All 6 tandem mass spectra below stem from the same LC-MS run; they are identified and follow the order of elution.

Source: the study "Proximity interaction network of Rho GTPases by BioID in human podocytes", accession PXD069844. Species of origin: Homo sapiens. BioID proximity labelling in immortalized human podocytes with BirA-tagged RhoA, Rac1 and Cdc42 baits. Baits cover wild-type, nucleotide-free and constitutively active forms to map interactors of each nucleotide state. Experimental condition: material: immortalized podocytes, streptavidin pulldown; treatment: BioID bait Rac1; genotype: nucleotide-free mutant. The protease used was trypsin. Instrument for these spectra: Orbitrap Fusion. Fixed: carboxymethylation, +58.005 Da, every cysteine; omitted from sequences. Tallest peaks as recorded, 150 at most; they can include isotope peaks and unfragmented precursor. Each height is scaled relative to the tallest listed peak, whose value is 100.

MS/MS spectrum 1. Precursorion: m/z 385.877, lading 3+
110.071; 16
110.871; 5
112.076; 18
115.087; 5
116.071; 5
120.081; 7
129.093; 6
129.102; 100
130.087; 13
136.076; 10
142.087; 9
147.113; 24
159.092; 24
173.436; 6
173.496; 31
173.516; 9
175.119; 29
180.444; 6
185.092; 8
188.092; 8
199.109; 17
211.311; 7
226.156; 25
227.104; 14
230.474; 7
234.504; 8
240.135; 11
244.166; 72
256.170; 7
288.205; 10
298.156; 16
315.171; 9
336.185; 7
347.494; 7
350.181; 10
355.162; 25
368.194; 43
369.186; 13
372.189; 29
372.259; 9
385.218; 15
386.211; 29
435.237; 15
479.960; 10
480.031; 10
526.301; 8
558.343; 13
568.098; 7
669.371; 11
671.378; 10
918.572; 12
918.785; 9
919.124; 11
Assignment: KQDPEWKPK (almost certain, 99%)
Modifications: none | Calculated monoisotopic mass: 1154.6084 Da | Taxon: Homo sapiens
Assigned peaks: 120.08 is b2-H2O²⁺ | 129.10 is y1-H2O | 130.09 is y1-NH3 | 147.11 is y1 | 159.09 is imm(W) | 226.16 is y2-H2O | 240.14 is b2-NH3 | 244.17 is y2 | 355.16 is b3-NH3 | 372.19 is b3 | 372.26 is y3 | 558.34 is y4 | 669.37 is y5-H2O

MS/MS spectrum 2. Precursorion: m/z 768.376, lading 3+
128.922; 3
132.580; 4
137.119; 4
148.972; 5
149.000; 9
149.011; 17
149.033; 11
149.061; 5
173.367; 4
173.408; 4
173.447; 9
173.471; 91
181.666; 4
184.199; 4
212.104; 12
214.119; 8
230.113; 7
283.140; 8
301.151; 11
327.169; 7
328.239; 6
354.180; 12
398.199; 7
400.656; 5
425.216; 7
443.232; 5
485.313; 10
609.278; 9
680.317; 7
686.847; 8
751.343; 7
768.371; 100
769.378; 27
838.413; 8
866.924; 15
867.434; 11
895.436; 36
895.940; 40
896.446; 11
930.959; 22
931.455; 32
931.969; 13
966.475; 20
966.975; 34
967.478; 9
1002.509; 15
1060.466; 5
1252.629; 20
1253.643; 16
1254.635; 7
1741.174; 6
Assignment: ASAAAAAGGGATGHPGGGQGAENPAGLK (highly likely, 90%)
Modifications: none | Calculated monoisotopic mass: 2302.1050 Da | Taxon: Homo sapiens
Assigned peaks: 212.10 is b3-H2O | 214.12 is int. AAA | 230.11 is b3 | 283.14 is b4-H2O | 301.15 is b4 | 354.18 is b5-H2O | 425.22 is b6-H2O | 443.23 is b6 | 485.31 is y5 | 686.85 is y15-NH3²⁺ | 838.41 is y19²⁺ | 866.92 is y20²⁺ | 895.44 is y21²⁺ | 895.94 is y21²⁺+i | 896.45 is y21²⁺+2i | 930.96 is y22²⁺ | 931.46 is y22²⁺+i | 966.48 is y23²⁺ | 966.98 is y23²⁺+i | 967.48 is y23²⁺+2i | 1252.63 is y14

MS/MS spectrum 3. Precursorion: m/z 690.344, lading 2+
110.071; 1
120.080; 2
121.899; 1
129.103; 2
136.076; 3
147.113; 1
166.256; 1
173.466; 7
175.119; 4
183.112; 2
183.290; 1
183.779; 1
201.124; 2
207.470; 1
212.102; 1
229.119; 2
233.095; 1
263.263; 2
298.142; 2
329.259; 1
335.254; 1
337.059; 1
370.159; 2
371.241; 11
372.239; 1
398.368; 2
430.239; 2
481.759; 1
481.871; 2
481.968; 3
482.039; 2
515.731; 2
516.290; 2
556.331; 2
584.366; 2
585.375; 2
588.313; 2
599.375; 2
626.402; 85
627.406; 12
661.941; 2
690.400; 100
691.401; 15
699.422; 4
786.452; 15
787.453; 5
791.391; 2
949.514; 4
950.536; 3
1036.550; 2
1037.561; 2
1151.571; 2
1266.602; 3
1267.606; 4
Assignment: LDDSKPSLFSDR (highly likely, 90%)
Modifications: none | Calculated monoisotopic mass: 1378.6729 Da | Taxon: Homo sapiens
Assigned peaks: 120.08 is imm(F) | 175.12 is y1 | 201.12 is a2 | 229.12 is b2 | 949.51 is y8 | 1036.55 is y9 | 1037.56 is y9+i | 1151.57 is y10 | 1266.60 is y11 | 1267.61 is y11+i

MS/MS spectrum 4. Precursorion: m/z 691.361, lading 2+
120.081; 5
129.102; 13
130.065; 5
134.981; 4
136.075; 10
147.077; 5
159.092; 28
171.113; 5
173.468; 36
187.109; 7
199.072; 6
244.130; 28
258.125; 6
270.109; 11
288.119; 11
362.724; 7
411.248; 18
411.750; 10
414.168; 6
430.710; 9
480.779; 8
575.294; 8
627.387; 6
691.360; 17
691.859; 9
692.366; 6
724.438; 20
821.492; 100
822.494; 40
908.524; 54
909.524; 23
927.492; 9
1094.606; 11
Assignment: ESAWSPPPIEIR (highly likely, 90%)
Modifications: none | Calculated monoisotopic mass: 1380.7038 Da | Taxon: Homo sapiens
Assigned peaks: 159.09 is imm(W) | 199.07 is b2-H2O | 258.13 is int. AW | 270.11 is b3-H2O | 288.12 is b3 | 362.72 is y6²⁺ | 411.25 is y7²⁺ | 411.75 is y7²⁺+i | 627.39 is y5 | 691.36 is precursor²⁺ | 691.86 is precursor²⁺+i | 692.37 is precursor²⁺+2i | 724.44 is y6 | 821.49 is y7 | 822.49 is y7+i | 908.52 is y8 | 909.52 is y8+i | 1094.61 is y9

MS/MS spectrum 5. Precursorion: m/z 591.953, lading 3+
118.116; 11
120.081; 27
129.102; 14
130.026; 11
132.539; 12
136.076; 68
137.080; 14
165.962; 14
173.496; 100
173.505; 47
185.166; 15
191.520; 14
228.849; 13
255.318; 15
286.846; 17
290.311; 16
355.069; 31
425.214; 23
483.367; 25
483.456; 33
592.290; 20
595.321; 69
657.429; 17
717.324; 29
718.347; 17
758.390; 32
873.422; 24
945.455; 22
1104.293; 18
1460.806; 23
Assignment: NPDQVYLADYGLSYR (highly likely, 90%)
Modifications: none | Calculated monoisotopic mass: 1772.8370 Da | Taxon: Homo sapiens
Assigned peaks: 136.08 is imm(Y) | 137.08 is imm(Y)+i | 425.21 is y3 | 595.32 is y5 | 717.32 is b6 | 758.39 is y6 | 873.42 is y7

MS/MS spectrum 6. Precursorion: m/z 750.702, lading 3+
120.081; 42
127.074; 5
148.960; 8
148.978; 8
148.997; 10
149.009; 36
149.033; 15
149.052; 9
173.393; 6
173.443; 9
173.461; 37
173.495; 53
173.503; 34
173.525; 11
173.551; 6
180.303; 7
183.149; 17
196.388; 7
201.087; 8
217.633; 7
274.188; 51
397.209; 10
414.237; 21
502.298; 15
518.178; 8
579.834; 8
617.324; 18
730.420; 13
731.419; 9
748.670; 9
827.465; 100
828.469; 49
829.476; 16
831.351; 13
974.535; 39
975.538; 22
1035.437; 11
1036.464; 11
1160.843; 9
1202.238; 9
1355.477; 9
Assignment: EALTDADDFGLQFPLDLDVR (highly likely, 90%)
Modifications: none | Calculated monoisotopic mass: 2249.0852 Da | Taxon: Homo sapiens
Assigned peaks: 120.08 is imm(F) | 201.09 is b2 | 274.19 is y2 | 397.21 is b4-H2O | 414.24 is y7²⁺ | 502.30 is y4 | 617.32 is y5 | 730.42 is y6 | 731.42 is y6+i | 827.47 is y7 | 828.47 is y7+i | 829.48 is y7+2i | 831.35 is b8 | 974.54 is y8 | 975.54 is y8+i | 1035.44 is b10